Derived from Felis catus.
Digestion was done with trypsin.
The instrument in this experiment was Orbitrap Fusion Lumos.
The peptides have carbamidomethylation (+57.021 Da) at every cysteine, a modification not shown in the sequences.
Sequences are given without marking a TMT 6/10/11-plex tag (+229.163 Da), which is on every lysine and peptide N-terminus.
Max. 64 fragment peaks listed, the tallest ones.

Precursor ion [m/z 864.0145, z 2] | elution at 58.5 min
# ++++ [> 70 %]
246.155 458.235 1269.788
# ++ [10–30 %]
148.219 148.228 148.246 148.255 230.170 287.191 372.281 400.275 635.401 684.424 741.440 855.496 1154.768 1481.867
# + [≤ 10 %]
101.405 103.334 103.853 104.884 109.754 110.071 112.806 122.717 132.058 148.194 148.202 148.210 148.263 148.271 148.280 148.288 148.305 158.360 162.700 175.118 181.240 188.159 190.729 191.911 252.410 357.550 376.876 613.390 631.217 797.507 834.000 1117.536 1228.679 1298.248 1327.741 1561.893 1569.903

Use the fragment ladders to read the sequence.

At charge 2+, a precursor m/z of 864.0145 gives a neutral mass of 1726.014 Da.

y ladder as read from the C-terminus, with water plus a proton (19.018) as the base:
y1 175.118: +156.100 = R
y2 246.155: +71.037 = A
y4 458.235: +212.080 = possibly D + P
y 1228.679: +770.444 = a stretch that the mass alone does not identify
y 1327.741: +99.062 = V
Remainder from the last y ion to MH+: 399.28 = possibly A + V, or G + L/I, after taking off the terminal +229.16

b series | from N-terminus | start H+ (1.007):
b1 287.191: +286.184 = G with the terminal +229.16
b2 400.275: +113.084 = L/I
b4 613.390: +213.115 = possibly G + R, or N + V
b5 684.424: +71.034 = A
b6 797.507: +113.083 = L/I
b7 1154.768: +357.261 = K(+229.16)
b8 1269.788: +115.020 = D
b10 1481.867: +212.079 = possibly D + P
Remaining mass between the last b ion and MH+ - H2O: 227.14 = possibly A + R, or L/I + N, or Q + V

The complement of y 1228.679 lies 114.04 from b 613.390: N

Together the steps give GLVNALKD<gap 212.079>AR, with each open stretch written as its mass. Each L may be isoleucine.

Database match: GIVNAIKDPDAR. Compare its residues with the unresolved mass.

212.079 = PD (calculated 212.080)
Whole peptide: calculated 1726.014 Da, measured 1726.014.

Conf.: 99%
Labelled peaks: 175.118 is y1, 230.170 is intact tag, 246.155 is y2, 287.191 is b1, 372.281 is a2, 400.275 is b2, 458.235 is y4, 613.390 is b4, 635.401 is b8²⁺, 684.424 is b5, 741.440 is b10²⁺, 797.507 is b6, 855.496 is prec-NH3²⁺, 1154.768 is b7, 1228.679 is y9, 1269.788 is b8, 1327.741 is y10, 1481.867 is b10